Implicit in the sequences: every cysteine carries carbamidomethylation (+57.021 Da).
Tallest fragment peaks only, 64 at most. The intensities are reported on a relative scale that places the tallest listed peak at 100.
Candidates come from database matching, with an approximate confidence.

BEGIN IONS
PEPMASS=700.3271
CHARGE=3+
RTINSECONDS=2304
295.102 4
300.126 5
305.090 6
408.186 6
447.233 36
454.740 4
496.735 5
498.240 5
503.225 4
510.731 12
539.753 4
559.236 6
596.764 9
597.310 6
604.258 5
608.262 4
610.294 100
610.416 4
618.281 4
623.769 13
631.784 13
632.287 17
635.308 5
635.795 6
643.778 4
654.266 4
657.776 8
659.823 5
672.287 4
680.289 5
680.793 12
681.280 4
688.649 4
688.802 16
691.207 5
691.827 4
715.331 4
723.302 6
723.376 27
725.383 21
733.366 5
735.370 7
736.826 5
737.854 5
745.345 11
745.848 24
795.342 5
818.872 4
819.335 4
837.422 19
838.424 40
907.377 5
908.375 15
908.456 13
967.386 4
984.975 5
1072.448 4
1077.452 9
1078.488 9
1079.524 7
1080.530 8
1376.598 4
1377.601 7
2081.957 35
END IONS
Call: GSYYHNANLGNANIYSANR
Reliability: strong
Mods: none | Mass error: -1.0 ppm | Intensity explained: 47% | Protein match: Porin (SAMN05444388_101124, A0A1M5FVJ1) | Position in protein: 271-289 | Neutral mass: 2097.959 Da | Peptide ends: one end was not made by the enzyme | Residues the ladder does not order: G1-N8, G10-N11, S16-R19
Assignments:
| m/z | ion |
|---|---|
| 610.294 | y(5) |
| 447.233 | y(4) |
| 723.376 | y(6) |
| 837.422 | y(7) |
| 632.287 | b(12)++ M+1 |
| 688.802 | b(13)++ |
| 631.784 | b(12)++ |
| 908.456 | y(8) |
| 510.731 | b(9)++ |
| 745.345 | b(14)++ |
| 1080.530 | y(10) M+1 |
| 1079.524 | y(10) |
| 1377.601 | b(13) M+1 |
| 736.826 | b(14)-NH3++ |
| 680.289 | b(13)-NH3++ |
| 737.854 | y(14)-NH3++ |
| 907.377 | b(8) |
| 1376.598 | b(13) |
| 454.740 | y(8)++ |

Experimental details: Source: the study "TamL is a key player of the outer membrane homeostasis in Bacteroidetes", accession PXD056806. The sample derives from Flavobacterium johnsoniae. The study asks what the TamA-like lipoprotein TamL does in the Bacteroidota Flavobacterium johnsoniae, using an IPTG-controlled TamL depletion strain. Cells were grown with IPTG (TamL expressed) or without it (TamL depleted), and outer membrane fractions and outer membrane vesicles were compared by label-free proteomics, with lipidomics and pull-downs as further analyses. Experimental condition: medium: CYE medium. For digestion, trypsin was used. Which instrument? timsTOF Pro.